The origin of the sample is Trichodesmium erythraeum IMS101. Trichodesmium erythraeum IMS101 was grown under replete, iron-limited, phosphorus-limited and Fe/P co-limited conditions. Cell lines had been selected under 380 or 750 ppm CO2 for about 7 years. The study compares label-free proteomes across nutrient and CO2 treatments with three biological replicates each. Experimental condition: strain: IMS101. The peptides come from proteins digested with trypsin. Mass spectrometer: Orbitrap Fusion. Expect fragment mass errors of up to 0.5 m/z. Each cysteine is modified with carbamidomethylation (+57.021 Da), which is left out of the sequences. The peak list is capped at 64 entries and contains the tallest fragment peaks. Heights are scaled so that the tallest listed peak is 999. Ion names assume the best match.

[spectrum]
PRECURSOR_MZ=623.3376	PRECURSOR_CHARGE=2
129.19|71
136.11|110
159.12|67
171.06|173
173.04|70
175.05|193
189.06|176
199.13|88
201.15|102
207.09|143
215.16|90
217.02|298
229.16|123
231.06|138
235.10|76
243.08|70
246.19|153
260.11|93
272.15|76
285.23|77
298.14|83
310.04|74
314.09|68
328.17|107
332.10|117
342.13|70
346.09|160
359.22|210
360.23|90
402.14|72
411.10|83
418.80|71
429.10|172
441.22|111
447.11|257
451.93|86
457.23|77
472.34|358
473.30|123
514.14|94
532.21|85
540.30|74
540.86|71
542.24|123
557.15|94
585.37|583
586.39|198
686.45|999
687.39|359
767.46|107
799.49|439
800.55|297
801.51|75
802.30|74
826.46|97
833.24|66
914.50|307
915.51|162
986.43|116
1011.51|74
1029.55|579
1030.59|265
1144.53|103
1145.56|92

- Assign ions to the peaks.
  y1 (175.05), y2 (246.19), y3 (359.22), y4 (472.34), y5 (585.37), y6 (686.45), y7 (799.49), y8 (914.50), y9 (1029.55), y10 (1144.53), b2 (217.02), b3 (332.10), b4 (447.11), y2-NH3 (229.16), y3-NH3 (342.13), y9-H2O (1011.51), b2-H2O (199.13), b3-H2O (314.09), b4-H2O (429.10), b5-H2O (542.24), a2 (189.06), a5 (532.21), y4 iso1 (473.30), y5 iso1 (586.39), y6 iso1 (687.39), y8 iso1 (915.51), y9 iso1 (1030.59), y10 iso1 (1145.56)

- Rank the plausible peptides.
  TDDDLTLLLAR
Match confidence: 0.99